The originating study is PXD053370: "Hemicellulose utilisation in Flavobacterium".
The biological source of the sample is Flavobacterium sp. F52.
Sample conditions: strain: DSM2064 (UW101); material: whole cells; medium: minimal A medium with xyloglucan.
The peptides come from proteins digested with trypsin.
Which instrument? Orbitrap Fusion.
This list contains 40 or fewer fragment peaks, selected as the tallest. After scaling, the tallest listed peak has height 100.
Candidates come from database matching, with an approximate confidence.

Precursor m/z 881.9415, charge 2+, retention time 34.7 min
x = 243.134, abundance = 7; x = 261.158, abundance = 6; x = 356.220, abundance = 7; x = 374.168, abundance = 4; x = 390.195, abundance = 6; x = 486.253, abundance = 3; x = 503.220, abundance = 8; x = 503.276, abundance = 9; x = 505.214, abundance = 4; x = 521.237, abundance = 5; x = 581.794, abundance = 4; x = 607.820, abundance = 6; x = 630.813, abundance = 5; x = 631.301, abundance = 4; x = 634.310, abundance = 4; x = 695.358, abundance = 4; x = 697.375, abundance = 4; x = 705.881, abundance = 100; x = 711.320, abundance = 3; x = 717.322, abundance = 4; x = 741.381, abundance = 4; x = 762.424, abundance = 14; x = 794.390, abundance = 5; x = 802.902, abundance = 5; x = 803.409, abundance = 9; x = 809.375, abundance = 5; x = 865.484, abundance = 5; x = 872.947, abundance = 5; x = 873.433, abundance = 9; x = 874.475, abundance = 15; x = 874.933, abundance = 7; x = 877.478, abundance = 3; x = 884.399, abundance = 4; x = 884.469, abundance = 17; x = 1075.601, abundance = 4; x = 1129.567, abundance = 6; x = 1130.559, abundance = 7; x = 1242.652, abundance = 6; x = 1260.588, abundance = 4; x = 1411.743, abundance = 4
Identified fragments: y2 261.158, int. LLE 356.220, b4 374.168, y3 390.195, y4-NH3 486.253, b5-H2O 503.220, y4 503.276, b5 521.237, b11++ 630.813, b6 634.310, y11++ 695.358, y13-NH3++ 794.390, y13++ 802.902, y13++ isotope 803.409, prec-H2O++ 872.947, prec-NH3++ 873.433, y7 877.478, y9 1129.567, y10 1242.652, b11 1260.588
Call: SANTFIHDNFLLENK
ID confidence: very strong, 99%
Also possible: none found
Chemical formula: C79H119N21O25
Error: -0.1 ppm
Share of listed intensity explained: 34%
Bond coverage: 8 of 14
Observed mass: 1761.868 Da
Order not shown by the fragments: S1-A2, N3-T4, H7-D8, N9-L11, N14-K15